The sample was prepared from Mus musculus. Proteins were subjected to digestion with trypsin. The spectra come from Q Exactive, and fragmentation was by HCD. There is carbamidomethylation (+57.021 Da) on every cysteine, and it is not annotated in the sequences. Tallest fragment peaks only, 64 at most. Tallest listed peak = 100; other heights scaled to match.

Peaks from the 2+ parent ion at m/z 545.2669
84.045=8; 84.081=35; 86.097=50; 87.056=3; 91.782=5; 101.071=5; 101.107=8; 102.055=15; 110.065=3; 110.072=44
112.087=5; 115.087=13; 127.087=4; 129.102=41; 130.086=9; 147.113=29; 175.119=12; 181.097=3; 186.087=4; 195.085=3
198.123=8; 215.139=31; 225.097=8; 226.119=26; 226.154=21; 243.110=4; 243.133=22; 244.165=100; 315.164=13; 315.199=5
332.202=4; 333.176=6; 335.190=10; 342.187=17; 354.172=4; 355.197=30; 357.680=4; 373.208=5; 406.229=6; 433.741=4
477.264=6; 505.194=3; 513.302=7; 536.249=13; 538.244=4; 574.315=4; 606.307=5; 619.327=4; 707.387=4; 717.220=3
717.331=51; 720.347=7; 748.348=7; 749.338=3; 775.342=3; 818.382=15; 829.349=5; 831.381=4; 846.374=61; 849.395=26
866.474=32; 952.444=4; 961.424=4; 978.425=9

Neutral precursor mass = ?
That works out to 1088.519 Da: (m/z − 1.00728) × 2.

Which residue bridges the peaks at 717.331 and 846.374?
Between the peaks lies a gap of 129.043, matching glutamate (E), for which the residue mass is 129.043.

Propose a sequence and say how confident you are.
ANRPYDEPK (prob. 90%)

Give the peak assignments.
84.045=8 imm(E-H2O); 84.081=35 imm(K-NH3); 86.097=50 ?; 87.056=3 imm(N); 91.782=5 ?; 101.071=5 ?; 101.107=8 imm(K); 102.055=15 imm(E); 110.065=3 ?; 110.072=44 ?
112.087=5 imm(R-NH3); 115.087=13 ?; 127.087=4 ?; 129.102=41 y1-H2O; 130.086=9 y1-NH3; 147.113=29 y1; 175.119=12 ?; 181.097=3 ?; 186.087=4 b2; 195.085=3 ?
198.123=8 ?; 215.139=31 ?; 225.097=8 ?; 226.119=26 ?; 226.154=21 y2-H2O; 243.110=4 ?; 243.133=22 ?; 244.165=100 y2; 315.164=13 ?; 315.199=5 ?
332.202=4 ?; 333.176=6 ?; 335.190=10 ?; 342.187=17 b3; 354.172=4 ?; 355.197=30 y3-H2O; 357.680=4 ?; 373.208=5 y3; 406.229=6 ?; 433.741=4 ?
477.264=6 ?; 505.194=3 int PYDE; 513.302=7 ?; 536.249=13 ?; 538.244=4 ?; 574.315=4 ?; 606.307=5 ?; 619.327=4 ?; 707.387=4 ?; 717.220=3 ?
717.331=51 b6; 720.347=7 ?; 748.348=7 y6; 749.338=3 ?; 775.342=3 ?; 818.382=15 a7; 829.349=5 b7-NH3; 831.381=4 ?; 846.374=61 b7; 849.395=26 ?
866.474=32 ?; 952.444=4 ?; 961.424=4 ?; 978.425=9 ?

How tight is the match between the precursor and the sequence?
The calculated m/z equals 545.2698; accordingly, the error equals -5.3 ppm.

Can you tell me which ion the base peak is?
Assignment for m/z 244.165: y2, i.e. the last 2 residues (PK), charge 1+.

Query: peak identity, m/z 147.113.
m/z: 147.113 | Ion: y1 | Description: the last residue (K), charge 1+